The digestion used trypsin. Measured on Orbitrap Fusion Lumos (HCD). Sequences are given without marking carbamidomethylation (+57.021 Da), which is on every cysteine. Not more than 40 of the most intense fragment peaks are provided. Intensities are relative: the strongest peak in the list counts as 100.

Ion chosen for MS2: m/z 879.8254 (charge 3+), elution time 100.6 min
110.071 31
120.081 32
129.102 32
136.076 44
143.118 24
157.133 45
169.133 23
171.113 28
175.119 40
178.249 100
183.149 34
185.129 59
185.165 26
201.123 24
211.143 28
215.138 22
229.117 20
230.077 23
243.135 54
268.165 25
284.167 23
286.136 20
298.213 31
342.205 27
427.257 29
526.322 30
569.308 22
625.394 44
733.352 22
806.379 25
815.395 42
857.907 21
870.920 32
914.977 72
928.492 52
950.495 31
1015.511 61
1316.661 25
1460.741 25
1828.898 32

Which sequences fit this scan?
* AILEVVIAPLGTGSTSISPYVADVHK: confident, 99%

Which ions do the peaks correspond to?
914.977: y(18)++
1015.511: y(9)
185.129: b(2)
243.135: int(LE)
928.492: y(8)
157.133: a(2)
136.076: imm(Y)
625.394: b(6)
183.149: int(PL-CO)
129.102: y(1)-H2O
950.495: y(19)++
110.071: imm(H)
298.213: b(3)
526.322: b(5)
427.257: b(4)
171.113: int(LG)
211.143: int(PL)
342.205: int(LEV)
1460.741: y(14)
268.165: int(PLG)
201.123: int(SI)
143.118: int(LG-CO)
284.167: y(2)
569.308: y(5)
215.138: int(LE-CO)
229.117: int(EV)

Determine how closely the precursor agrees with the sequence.
Using the theoretical m/z of 879.8214, one obtains an error of +4.5 ppm.

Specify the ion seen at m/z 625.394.
It is b(6) at m/z 625.394: the first 6 residues (AILEVV), charge 1+.